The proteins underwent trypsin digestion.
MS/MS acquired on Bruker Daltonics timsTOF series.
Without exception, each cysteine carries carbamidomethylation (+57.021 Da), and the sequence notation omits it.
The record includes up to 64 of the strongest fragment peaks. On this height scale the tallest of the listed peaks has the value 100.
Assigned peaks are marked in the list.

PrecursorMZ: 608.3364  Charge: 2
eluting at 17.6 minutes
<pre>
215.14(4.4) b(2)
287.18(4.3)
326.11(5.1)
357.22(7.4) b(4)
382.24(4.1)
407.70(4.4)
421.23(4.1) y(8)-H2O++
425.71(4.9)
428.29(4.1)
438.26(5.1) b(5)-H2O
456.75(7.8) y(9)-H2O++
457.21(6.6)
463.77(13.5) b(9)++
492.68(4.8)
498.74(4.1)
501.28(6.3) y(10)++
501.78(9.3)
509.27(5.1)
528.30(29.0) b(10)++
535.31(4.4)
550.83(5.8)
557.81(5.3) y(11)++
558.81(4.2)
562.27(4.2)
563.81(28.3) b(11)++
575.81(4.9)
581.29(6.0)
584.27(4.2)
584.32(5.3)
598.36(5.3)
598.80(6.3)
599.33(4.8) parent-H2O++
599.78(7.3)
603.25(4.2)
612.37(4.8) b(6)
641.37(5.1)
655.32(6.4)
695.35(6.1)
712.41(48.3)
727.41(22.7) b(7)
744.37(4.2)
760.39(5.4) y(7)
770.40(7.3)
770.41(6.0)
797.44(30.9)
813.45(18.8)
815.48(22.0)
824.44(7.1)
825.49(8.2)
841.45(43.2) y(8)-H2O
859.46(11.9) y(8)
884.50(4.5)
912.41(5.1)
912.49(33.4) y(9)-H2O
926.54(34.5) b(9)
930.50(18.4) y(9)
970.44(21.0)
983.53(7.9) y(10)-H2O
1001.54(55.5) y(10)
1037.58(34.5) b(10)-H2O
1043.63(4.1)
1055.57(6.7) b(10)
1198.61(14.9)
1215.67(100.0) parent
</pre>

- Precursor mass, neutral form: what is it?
  Taking the proton mass 1.00728 off the m/z and then multiplying by 2 gives 1214.658 Da.

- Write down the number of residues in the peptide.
  Length: 12 residues.

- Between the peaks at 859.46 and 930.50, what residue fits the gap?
  The peaks are 71.04 apart, matching alanine (A) with residue mass 71.04.

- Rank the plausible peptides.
  1) TLAAVRDAKEAA (0.99)